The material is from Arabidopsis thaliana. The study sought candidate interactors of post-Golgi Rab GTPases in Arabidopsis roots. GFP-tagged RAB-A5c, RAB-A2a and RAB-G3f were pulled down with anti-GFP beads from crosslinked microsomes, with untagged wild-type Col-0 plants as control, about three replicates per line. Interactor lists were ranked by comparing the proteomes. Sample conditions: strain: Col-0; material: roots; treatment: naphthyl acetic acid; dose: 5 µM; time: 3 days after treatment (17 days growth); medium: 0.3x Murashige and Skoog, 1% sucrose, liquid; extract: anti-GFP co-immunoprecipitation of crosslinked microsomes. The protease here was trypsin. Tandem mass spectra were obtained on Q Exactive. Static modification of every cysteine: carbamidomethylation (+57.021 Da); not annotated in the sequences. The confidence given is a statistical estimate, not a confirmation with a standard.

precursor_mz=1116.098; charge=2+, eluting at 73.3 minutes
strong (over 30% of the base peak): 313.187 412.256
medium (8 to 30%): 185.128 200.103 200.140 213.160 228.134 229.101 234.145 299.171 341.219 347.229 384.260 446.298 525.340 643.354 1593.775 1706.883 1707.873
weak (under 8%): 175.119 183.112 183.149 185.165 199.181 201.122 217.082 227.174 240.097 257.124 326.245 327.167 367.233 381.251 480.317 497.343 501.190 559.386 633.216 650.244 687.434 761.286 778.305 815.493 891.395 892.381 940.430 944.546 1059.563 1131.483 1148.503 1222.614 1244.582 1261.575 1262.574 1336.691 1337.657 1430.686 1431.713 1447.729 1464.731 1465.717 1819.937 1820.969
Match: IAQVILEQNYDEQQIVLSK
Reliability: 99%
PTMs: none | Share of listed intensity explained: 77% | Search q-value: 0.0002 | Neutral mass: 2230.181 Da | Order taken from the database: I1-A2, S18-K19
Peak annotations: 183.112: int. LS-H2O, 185.128: b2+, 185.165: int. VI-CO, 199.181: int. IL-CO, 200.103: int. AQ, 200.140: int. QV-CO, 201.122: int. LS, 213.160: int. VI, 227.174: int. IL, 228.134: int. QV, 234.145: y2+, 257.124: int. QQ, 299.171: int. AQV, 313.187: b3+, 326.245: int. VIL, 341.219: int. QVI, 347.229: y3+, 384.260: a4+, 412.256: b4+, 446.298: y4+, 497.343: a5+, 501.190: int. DEQQ, 525.340: b5+, 559.386: y5+, 687.434: y6+, 815.493: y7+, 944.546: y8+, 1059.563: y9+, 1222.614: y10+, 1336.691: y11+, 1447.729: y12-NH3+, 1464.731: y12+, 1593.775: y13+, 1706.883: y14+, 1707.873: y14+ isotope, 1819.937: y15+